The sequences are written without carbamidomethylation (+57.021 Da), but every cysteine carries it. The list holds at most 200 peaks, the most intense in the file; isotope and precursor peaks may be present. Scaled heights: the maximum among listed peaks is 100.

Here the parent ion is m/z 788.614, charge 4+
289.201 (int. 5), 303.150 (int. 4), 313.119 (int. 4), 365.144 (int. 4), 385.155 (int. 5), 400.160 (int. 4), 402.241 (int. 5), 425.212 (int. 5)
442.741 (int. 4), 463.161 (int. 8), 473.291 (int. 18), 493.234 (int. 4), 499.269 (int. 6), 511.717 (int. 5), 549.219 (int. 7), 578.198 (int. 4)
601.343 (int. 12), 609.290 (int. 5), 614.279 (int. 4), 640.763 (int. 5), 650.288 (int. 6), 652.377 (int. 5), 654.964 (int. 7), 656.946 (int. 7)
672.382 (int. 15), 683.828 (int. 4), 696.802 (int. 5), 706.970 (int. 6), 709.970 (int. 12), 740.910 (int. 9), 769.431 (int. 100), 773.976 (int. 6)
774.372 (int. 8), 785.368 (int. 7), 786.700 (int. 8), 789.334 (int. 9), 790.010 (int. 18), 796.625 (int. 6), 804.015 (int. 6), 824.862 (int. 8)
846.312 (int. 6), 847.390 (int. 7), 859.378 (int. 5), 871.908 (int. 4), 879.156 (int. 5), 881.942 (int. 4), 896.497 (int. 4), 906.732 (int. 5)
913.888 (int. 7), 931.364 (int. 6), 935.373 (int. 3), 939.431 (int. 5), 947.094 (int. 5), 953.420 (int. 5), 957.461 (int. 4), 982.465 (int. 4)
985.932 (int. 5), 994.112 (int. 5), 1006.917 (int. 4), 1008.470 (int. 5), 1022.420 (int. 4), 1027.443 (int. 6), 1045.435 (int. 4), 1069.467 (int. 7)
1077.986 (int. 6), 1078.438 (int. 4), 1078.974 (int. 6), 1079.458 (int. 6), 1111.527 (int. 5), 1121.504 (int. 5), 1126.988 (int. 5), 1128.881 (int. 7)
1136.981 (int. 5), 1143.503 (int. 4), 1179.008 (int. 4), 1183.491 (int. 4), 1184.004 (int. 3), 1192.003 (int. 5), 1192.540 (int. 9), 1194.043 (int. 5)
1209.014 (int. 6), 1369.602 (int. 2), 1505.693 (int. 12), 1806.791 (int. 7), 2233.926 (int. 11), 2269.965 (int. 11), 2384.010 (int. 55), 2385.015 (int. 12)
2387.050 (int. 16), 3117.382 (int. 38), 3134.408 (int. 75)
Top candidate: MKGQCEKCQEILSVDCSTNNPAQANLR
Match confidence: probable
Intensity explained: 28%
Cleavages seen: 11 of 26
From protein: Clusterin (Clu, Q06890)
Protein's organism: Mus musculus
Observed mass: 3150.427 Da
Order taken from the database: M1-C8, Q9-I11, S13-D15, C16-S17, N25-R27
Interpreted peaks: 402.241: y3 | 463.161: int(CSTN) | 473.291: y4 | 499.269: y9(2+) | 511.717: b8(2+) | 601.343: y5 | 672.382: y6 | 696.802: b11(2+) | 769.431: y7 | 871.908: y16-17(2+) | 1022.420: b8 | 1027.443: b17(2+) | 1069.467: b18-17(2+) | 1077.986: b18(2+) | 1183.491: b20-17(2+) | 1184.004: b20-17(2+) 13C | 1192.003: b20(2+) | 1505.693: b12 | 1806.791: b15

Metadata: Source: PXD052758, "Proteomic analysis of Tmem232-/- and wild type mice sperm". The biological source of the sample is Mus musculus. Conditions of this sample: material: sperm from caudal epididymis; time: 8 weeks old; multiplexed genotypes: Tmem232 knockout and wild type. Protein digestion was performed with trypsin. The mass spectrometer used for acquisition was timsTOF Pro. Processing: isotope clusters collapsed and converted to charge 1; other peaks left as measured.